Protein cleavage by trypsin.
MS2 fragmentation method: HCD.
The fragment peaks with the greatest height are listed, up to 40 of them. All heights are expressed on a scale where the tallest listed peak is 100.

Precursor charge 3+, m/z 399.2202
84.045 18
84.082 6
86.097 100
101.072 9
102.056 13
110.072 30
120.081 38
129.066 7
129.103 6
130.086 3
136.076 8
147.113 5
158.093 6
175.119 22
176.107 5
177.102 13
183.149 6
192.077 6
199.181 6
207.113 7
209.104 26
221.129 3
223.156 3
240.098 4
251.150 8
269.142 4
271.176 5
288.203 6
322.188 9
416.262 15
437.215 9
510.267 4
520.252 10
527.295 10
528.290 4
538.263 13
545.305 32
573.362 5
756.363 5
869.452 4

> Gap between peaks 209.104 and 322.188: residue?
For a gap of 113.084, the match is leucine or isoleucine (L/I), with residue mass 113.084.

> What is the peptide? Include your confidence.
AHLDTIEQLR - 0.99

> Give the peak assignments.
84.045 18 imm. E-H2O
84.082 6 none
86.097 100 imm. L/I
101.072 9 imm. Q
102.056 13 imm. E
110.072 30 imm. H
120.081 38 none
129.066 7 none
129.103 6 none
130.086 3 none
136.076 8 none
147.113 5 none
158.093 6 y(1)-NH3
175.119 22 y(1)
176.107 5 none
177.102 13 none
183.149 6 none
192.077 6 none
199.181 6 none
207.113 7 none
209.104 26 b(2)
221.129 3 none
223.156 3 internal HL-CO
240.098 4 none
251.150 8 internal HL
269.142 4 none
271.176 5 y(2)-NH3
288.203 6 y(2)
322.188 9 b(3)
416.262 15 y(3)
437.215 9 b(4)
510.267 4 a(5)
520.252 10 b(5)-H2O
527.295 10 y(4)-H2O
528.290 4 none
538.263 13 b(5)
545.305 32 y(4)
573.362 5 none
756.363 5 none
869.452 4 none

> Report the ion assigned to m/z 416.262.
The peak at m/z 416.262 belongs to y(3), i.e. the last 3 residues (QLR), charge 1+.